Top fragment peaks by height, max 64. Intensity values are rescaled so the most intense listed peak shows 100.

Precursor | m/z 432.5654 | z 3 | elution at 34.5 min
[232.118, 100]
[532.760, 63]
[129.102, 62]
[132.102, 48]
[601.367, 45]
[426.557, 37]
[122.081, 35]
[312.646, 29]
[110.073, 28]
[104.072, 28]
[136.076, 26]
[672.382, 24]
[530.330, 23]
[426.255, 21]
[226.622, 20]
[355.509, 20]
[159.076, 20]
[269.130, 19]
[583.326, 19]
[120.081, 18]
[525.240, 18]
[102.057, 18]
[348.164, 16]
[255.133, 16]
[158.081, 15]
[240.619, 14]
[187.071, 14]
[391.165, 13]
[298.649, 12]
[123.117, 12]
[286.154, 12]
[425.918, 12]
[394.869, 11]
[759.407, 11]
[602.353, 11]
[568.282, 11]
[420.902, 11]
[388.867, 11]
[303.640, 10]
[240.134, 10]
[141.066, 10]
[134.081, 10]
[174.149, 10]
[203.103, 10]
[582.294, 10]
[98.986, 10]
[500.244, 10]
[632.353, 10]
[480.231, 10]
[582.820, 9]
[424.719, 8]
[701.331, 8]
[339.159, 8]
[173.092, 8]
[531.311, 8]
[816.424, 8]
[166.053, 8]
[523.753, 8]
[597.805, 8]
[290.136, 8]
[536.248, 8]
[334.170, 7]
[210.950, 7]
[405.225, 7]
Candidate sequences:
- GERHGSAAERLL [confident]
Formula: C53H90N20O18
Calculated mass: 1294.6742 Da
Explained intensity: 25%
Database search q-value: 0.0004
From protein: Splicing factor 3B subunit 4 (SF3B4, Q15427)
Location: 184-195
Taxon: Homo sapiens
Stretches of unproven order: G1-E2, R3-H4, E9-L11
Fragment assignments:
132.102 y1
530.330 y4
601.367 y5
187.071 b2
480.231 b4
240.619 b4++
269.130 b5++
312.646 b6++
348.164 b7++
303.640 b6-H2O++
339.159 b7-H2O++
159.076 a2
110.073 H immonium

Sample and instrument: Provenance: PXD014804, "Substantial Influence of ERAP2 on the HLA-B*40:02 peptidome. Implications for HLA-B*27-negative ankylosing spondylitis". The biological source of the sample is Homo sapiens. Sample conditions: strain: HMy2.C1R transfected with HLA-B*40:02; material: B lymphoblastoid cells; extract: HLA class I-bound peptides (W6/32 immunoaffinity, acid elution). The peptides were not produced by a protease digestion step. Spectra from Q Exactive, fragmentation method HCD.